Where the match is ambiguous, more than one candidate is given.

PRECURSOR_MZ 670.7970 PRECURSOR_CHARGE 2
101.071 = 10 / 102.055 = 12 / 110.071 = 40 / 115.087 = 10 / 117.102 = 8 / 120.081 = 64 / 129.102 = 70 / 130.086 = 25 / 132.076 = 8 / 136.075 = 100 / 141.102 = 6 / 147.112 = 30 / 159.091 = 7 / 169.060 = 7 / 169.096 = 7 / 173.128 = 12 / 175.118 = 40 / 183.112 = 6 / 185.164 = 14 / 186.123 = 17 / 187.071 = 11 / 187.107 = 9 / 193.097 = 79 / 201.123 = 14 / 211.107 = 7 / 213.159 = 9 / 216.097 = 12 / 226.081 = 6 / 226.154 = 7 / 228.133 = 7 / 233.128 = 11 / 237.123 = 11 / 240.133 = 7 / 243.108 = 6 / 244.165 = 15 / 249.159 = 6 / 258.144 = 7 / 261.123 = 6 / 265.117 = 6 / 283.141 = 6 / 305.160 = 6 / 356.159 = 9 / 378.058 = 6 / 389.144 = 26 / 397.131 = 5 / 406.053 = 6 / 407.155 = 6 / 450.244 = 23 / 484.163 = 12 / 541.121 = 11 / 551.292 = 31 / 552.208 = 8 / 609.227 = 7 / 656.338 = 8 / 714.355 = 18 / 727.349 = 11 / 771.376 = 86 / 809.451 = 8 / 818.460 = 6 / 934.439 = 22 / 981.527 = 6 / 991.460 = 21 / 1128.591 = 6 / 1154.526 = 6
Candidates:
1) E[+57.0215]GYYGYTGAFR, 0.60
2) [+57.0215]-EGYYGYTGAFR, 0.05
The site of the modification is ambiguous.
Neutral mass: 1339.579 Da
Fragment matches for the leading candidate: y1+ 175.118, y4+ 450.244, y5+ 551.292, y6+ 714.355, y7+ 771.376, y8+ 934.439, y10+ 1154.526, b3+ 407.155, y2-NH3+ 305.160, b2-H2O+ 226.081, b3-H2O+ 389.144, b4-H2O+ 552.208, b5-H2O+ 609.227, a2+ 216.097, int. YT-CO 237.123, int. YT 265.117, imm. F 120.081, imm. Y 136.075

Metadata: The study covers Homo sapiens and Mycobacterium tuberculosis H37Rv. Sample conditions: material: exhaled breath condensate; extract: total protein, trypsin digest. Protein digestion was performed with trypsin. Measurements were performed with Q Exactive HF-X as the instrument.